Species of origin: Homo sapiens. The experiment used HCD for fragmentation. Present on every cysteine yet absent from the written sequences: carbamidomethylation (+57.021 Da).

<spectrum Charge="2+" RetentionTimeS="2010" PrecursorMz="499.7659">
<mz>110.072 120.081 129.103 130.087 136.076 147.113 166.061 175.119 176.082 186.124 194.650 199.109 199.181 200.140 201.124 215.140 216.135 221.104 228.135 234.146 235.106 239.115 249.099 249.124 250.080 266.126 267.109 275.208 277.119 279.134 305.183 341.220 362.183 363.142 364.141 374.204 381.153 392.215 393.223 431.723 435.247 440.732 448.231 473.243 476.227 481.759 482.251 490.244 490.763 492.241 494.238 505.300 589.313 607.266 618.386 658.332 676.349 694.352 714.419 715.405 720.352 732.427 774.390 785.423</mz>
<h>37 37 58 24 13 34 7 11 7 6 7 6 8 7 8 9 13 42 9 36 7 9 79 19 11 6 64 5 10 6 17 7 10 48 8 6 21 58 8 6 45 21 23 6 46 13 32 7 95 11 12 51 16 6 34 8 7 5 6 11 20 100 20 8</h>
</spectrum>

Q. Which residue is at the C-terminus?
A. Lysine, i.e. K.

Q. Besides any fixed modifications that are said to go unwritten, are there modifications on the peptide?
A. No, none.

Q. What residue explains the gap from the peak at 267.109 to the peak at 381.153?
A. With a residue mass of 114.043, asparagine (N) matches the gap of 114.044.

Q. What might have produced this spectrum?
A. EHNLLSASK
Reliability: 99%

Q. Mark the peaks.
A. y1 +K (147.11), y2 +S (234.15), y3 +A (305.18), y4 +S (392.22), y5 +L (505.30), y6 +L (618.39), y7 +N (732.43), y8^2 +H (435.25), b2 +EH (267.11), b3 +N (381.15), b4 +L (494.24), b6 +LS (694.35), y1-H2O (129.10), y1-NH3 (130.09), y2-H2O (216.14), y4-H2O (374.20), y7-H2O (714.42), y7-NH3 (715.41), b2-H2O (249.10), b3-H2O (363.14), b4-H2O (476.23), b5-H2O (589.31), b6-H2O (676.35), a2 (239.12), parent-H2O^2 (490.76), internal NL-CO (200.14), internal LS (201.12), internal NL (228.14), internal NLL (341.22), imm(H) (110.07)

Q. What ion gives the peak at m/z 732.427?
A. The ion observed at m/z 732.427 is y7. It represents the last 7 residues (NLLSASK), charge 1+.

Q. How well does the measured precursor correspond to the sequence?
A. Against the calculated m/z of 499.7669, the error is -2.0 ppm.